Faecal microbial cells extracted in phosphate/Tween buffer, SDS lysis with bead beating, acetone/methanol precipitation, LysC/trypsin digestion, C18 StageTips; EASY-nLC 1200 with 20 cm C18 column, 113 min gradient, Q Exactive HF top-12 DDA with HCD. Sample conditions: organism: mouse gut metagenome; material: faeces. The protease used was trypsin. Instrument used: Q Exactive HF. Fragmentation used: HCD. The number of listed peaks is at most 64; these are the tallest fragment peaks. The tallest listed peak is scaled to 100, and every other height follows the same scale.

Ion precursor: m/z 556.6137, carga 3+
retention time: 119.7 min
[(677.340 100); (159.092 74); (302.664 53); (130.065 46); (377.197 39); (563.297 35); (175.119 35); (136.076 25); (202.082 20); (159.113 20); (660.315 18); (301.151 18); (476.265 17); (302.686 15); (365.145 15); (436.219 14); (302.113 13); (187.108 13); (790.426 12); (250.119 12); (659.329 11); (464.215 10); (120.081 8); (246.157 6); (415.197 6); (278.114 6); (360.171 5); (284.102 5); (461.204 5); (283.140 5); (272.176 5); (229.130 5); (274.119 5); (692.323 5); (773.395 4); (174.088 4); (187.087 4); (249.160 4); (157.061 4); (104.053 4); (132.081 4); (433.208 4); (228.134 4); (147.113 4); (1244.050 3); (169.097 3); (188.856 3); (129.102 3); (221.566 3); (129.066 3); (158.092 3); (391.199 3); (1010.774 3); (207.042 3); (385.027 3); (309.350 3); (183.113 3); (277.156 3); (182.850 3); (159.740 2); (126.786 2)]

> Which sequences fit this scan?
1. VSNYIDWINSVMAR, 0.99

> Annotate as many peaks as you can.
| m/z | ion |
|---|---|
| 677.340 | y6+ |
| 159.092 | imm. W |
| 377.197 | y3+ |
| 563.297 | y5+ |
| 175.119 | y1+ |
| 136.076 | imm. Y |
| 202.082 | SN internal |
| 159.113 | a2+ |
| 660.315 | y6-NH3+ |
| 301.151 | b3+ |
| 476.265 | y4+ |
| 365.145 | SNY internal |
| 436.219 | a4+ |
| 302.113 | DW internal |
| 187.108 | b2+ |
| 790.426 | y7+ |
| 250.119 | NY-CO internal |
| 659.329 | y6-H2O+ |
| 464.215 | b4+ |
| 246.157 | y2+ |
| 415.197 | IDW internal |
| 278.114 | NY internal |
| 360.171 | y3-NH3+ |
| 283.140 | b3-H2O+ |
| 229.130 | y2-NH3+ |
| 274.119 | DW-CO internal |
| 692.323 | b6+ |
| 773.395 | y7-NH3+ |
| 174.088 | SN-CO internal |
| 249.160 | YI-CO internal |
| 104.053 | imm. M |
| 228.134 | IN internal |
| 169.097 | b2-H2O+ |
| 158.092 | y1-NH3+ |
| 391.199 | NYI internal |
| 277.156 | YI internal |

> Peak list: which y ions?
y1, y2, y3, y4, y5, y6 and y7.

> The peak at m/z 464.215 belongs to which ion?
m/z 464.215 is b4+: the first 4 residues (VSNY), charge 1+.